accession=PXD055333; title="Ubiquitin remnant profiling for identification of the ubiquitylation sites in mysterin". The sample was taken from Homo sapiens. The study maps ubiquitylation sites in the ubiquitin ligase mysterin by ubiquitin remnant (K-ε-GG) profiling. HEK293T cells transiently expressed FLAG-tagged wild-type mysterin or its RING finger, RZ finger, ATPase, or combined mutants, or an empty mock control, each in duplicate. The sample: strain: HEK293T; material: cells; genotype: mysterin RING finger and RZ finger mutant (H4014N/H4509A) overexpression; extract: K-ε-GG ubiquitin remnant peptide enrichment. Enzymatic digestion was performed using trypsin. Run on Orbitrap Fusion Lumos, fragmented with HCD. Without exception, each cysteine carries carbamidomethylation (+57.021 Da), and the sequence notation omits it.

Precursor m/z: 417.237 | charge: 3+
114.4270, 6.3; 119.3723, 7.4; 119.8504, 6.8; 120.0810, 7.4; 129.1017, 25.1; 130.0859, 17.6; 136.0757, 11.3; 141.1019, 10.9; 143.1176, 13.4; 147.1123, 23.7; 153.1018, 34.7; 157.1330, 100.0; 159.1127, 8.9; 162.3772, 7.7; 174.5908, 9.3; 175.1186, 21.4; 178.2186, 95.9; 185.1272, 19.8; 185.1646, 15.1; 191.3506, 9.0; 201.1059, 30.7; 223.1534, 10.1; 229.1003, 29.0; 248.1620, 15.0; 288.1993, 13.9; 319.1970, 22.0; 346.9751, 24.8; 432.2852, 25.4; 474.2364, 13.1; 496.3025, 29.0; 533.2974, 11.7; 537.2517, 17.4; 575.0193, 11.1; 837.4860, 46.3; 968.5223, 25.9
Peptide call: AIPMYK[GG]IATK, probability 99%
Molecular formula: C57H96N14O15S
Cleavages seen: 7 of 9
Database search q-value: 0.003
Protein: V-type proton ATPase subunit E 1 (ATP6V1E1, P36543)
Location: 151-160
Fragment assignments:
- y1-H2O, 129.1017
- y1-NH3, 130.0859
- imm Y, 136.0757
- y1, 147.1123
- a2, 157.1330
- b2, 185.1272
- int(PM-CO), 201.1059
- int(PM), 229.1003
- y2, 248.1620
- y3, 319.1970
- y4, 432.2852
- y8^2, 533.2974
- int(MYK[GG]), 537.2517
- y6, 837.4860
- y7, 968.5223